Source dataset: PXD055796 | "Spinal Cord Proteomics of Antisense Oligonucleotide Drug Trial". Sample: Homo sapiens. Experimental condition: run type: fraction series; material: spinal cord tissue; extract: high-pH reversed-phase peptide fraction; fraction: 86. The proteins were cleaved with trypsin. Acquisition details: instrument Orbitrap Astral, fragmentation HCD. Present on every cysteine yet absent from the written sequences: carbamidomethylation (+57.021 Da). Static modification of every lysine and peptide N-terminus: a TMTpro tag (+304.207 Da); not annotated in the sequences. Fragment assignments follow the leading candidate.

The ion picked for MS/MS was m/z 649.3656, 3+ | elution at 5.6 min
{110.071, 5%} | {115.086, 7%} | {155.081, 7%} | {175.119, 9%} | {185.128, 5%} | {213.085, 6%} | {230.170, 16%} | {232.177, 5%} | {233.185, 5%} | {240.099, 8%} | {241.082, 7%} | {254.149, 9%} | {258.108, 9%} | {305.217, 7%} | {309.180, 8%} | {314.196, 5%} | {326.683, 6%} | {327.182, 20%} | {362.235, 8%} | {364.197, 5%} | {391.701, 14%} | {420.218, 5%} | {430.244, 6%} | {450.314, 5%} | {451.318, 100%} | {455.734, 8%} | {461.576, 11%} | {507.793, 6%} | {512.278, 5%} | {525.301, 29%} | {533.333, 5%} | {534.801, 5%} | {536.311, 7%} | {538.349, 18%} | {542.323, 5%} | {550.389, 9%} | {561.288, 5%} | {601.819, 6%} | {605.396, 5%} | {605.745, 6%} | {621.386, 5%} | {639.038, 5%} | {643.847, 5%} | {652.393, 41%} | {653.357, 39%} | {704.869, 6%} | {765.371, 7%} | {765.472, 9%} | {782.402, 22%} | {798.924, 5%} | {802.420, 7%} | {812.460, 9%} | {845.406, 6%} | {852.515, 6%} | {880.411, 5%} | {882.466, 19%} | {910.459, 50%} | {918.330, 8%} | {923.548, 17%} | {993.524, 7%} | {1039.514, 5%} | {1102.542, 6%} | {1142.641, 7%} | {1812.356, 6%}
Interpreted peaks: 185.128 is int. IA, 240.099 is int. QE-H2O, 258.108 is int. QE, 362.235 is b1, 451.318 is y1, 525.301 is b2, 538.349 is y2, 652.393 is y3, 653.357 is b3, 765.371 is b4-NH3, 765.472 is y4, 782.402 is b4, 852.515 is y5, 882.466 is a5, 910.459 is b5, 923.548 is y6
Match: GYQEQIASLNSK (very high)
PTMs: only the fixed ones
Elemental formula: C73[13C]14H142N18[15N]4O27
Mass error: -0.8 ppm
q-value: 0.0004
Protein's organism: Homo sapiens
Neutral mass: 1945.075 Da